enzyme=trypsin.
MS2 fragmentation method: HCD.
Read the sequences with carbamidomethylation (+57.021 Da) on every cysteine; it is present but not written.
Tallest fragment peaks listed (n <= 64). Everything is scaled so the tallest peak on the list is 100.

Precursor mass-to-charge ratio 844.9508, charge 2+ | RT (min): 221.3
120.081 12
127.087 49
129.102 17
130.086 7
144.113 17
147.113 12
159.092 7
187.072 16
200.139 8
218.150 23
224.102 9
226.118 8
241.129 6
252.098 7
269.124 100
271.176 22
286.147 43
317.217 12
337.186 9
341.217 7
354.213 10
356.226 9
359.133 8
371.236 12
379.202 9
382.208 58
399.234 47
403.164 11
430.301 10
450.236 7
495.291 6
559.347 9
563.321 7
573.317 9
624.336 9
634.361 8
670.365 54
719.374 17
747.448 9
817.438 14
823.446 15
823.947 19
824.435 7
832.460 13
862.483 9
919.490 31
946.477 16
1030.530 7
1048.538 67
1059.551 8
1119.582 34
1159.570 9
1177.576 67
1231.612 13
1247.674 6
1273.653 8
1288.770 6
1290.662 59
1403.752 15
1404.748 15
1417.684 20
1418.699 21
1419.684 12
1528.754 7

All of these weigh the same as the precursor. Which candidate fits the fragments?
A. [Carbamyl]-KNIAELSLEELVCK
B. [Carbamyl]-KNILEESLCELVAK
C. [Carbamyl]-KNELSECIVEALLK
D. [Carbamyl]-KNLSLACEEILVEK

It's B: [Carbamyl]-KNILEESLCELVAK. Matched b and y ions stand at 5 for A, 14 for B, 3 for C and 5 for D.

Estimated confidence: 90%
Other candidates: K[Carbamyl]NILEESLCELVAK (10%)
Matched peaks for the leading candidate:
129.10 → y1-18
130.09 → y1-17
144.11 → a1
147.11 → y1
200.14 → y2-18
218.15 → y2
269.12 → b2-17
286.15 → b2
317.22 → y3
341.22 → internal-NIL
371.24 → a3
382.21 → b3-17
399.23 → b3
403.16 → internal-LCE
430.30 → y4
495.29 → b4-17
559.35 → y5
624.34 → b5-17
719.37 → y6
832.46 → y7
919.49 → y8
1030.53 → y9-18
1048.54 → y9
1159.57 → y10-18
1177.58 → y10
1290.66 → y11
1403.75 → y12
1404.75 → y12 13C